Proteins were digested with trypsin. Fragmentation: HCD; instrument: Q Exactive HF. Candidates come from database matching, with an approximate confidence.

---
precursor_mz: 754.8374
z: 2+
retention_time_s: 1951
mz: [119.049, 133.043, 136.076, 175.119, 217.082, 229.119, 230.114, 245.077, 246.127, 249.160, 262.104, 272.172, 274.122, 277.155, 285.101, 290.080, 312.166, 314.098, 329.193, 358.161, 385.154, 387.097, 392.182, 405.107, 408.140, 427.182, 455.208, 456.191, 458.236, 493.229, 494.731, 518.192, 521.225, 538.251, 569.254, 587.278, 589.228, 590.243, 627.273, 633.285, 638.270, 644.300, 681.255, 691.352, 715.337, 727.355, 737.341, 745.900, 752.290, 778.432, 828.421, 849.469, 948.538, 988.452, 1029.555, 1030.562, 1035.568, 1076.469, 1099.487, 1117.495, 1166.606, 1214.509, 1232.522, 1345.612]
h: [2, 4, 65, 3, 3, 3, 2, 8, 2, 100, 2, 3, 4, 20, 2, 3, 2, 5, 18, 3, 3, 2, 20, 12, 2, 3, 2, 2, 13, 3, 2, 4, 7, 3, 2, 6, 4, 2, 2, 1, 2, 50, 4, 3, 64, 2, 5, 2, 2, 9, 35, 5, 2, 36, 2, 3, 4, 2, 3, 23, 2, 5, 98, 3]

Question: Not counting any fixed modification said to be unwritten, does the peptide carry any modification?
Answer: Yes, namely carbamidomethylation on C5.

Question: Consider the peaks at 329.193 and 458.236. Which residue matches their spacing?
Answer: The step is 129.043; glutamate (E) has residue mass 129.043 and matches it.

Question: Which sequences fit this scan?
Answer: YIDEC[Carbamidomethyl]LAGEEGPR [99%]

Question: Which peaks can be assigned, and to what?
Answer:
imm(C(cam)): 133.04
imm(Y): 136.08
y1: 175.12
int. DE-CO: 217.08
int. ID: 229.12
int. DE: 245.08
int. C[Carbamidomethyl]L-CO: 246.13
a2: 249.16
y2: 272.17
int. C[Carbamidomethyl]L: 274.12
b2: 277.16
int. EC[Carbamidomethyl]: 290.08
y3-NH3: 312.17
y3: 329.19
int. IDE: 358.16
int. DEC[Carbamidomethyl]-H2O: 387.10
b3: 392.18
int. DEC[Carbamidomethyl]: 405.11
y4: 458.24
a4: 493.23
y9++: 494.73
int. IDEC[Carbamidomethyl]: 518.19
b4: 521.23
y5: 587.28
y6-NH3: 627.27
y6: 644.30
b5: 681.26
y7: 715.34
y8: 828.42
y9: 988.45
y10-H2O: 1099.49
y10: 1117.50
y11-H2O: 1214.51
y11: 1232.52
y12: 1345.61